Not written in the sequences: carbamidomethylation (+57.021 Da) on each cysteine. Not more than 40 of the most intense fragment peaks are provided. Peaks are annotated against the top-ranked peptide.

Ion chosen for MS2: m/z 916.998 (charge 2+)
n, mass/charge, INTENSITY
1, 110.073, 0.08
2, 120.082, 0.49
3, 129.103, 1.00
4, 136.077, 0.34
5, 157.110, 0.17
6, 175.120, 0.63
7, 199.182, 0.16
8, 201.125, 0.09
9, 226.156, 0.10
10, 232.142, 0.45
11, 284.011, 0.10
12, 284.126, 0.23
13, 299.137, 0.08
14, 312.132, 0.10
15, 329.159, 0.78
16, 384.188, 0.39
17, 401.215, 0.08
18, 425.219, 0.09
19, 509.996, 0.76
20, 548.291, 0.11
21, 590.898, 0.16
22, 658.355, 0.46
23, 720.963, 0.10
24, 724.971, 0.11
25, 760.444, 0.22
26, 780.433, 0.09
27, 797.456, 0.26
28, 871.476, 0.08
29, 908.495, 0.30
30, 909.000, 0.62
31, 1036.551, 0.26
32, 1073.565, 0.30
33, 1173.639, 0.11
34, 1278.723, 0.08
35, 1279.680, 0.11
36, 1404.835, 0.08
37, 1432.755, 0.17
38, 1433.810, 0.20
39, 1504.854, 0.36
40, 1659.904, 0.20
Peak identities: 175.120 y1 +R | 401.215 y3 +PE | 548.291 y4 +F | 760.444 y6 +VI | 1036.551 y8 +FE | 1504.854 y12 | 329.159 b3 +RGD | 797.456 b7 | 1073.565 b9 +FE | 157.110 y1-H2O | 384.188 y3-NH3 | 871.476 y7-H2O | 1659.904 y14-NH3 | 312.132 b3-NH3 | 425.219 b4-NH3 | 780.433 b7-NH3 | 908.495 p-NH3²⁺ | 120.082 F immonium | 909.000 p-NH3²⁺ isotope
First choice: RGDLIIEFEVIFPER (probable, 90%)
Molecular formula: C85H133N21O24
Theoretical neutral mass: 1831.9832 Da
Taxon: Homo sapiens
Measured neutral mass: 1831.981 Da
Order taken from the database: R1-D3, L4-E7, F8-E9, V10-I11, P13-E14

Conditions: Organism(s): Homo sapiens. The peptides result from digestion with trypsin. For these spectra the fragmentation method was HCD.